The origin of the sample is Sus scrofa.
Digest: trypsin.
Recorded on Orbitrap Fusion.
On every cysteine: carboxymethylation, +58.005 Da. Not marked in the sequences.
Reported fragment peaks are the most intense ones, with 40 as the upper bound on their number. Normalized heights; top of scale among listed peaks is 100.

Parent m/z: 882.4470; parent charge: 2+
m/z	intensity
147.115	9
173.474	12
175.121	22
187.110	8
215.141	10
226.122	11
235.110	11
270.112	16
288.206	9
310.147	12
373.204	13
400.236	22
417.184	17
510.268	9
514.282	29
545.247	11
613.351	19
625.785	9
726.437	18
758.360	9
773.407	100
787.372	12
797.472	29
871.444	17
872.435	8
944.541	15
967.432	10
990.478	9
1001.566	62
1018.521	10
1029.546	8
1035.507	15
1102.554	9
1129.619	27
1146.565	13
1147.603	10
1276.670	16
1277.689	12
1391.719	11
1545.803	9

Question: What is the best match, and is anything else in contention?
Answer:
1. FAPGDFQGFALVNPQR - 99%

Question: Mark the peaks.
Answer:
175.121  y1
400.236  y3
514.282  y4
613.351  y5
726.437  y6
797.472  y7
944.541  y8
1001.566  y9
1129.619  y10
1276.670  y11
1391.719  y12
1545.803  y14
773.407  y14++
967.432  b9
226.122  int PQ
270.112  int PGD
417.184  int PGDF

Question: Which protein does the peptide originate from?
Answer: Basement membrane-specific heparan sulfate proteoglycan core protein (A0A481BCW8), residues 1352 to 1367 (not unique: other genes encoding it, 14).

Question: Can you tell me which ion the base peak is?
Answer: It is y14++ at m/z 773.407: the last 14 residues (PGDFQGFALVNPQR), charge 2+.

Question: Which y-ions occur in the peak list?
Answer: y1, y3, y4, y5, y6, y7, y8, y9, y10, y11, y12 and y14.

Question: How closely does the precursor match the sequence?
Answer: Taking 882.4468 as the calculated m/z, the error equals +0.2 ppm.